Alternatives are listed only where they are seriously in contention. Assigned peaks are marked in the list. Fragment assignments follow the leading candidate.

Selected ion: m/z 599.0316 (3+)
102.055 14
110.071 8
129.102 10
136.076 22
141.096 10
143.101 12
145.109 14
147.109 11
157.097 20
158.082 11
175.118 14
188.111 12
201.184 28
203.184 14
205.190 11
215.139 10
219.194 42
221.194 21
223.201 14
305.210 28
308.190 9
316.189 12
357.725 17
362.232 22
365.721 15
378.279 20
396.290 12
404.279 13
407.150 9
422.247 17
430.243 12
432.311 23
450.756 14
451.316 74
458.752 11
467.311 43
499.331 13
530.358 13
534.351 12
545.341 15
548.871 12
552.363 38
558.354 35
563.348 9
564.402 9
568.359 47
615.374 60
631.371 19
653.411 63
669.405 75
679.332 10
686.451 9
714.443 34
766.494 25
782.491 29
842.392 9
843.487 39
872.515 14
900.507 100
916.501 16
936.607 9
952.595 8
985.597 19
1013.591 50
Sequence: not identified
Neutral mass: 1794.073 Da

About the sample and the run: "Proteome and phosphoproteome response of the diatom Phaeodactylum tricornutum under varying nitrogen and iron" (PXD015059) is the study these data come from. The sample material stems from Phaeodactylum tricornutum. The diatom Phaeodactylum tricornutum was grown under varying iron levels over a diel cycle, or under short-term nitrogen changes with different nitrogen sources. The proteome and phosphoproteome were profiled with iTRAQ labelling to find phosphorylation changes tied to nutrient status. Recorded for this sample: material: cells. Enzyme: trypsin. The data come from LTQ Orbitrap Velos.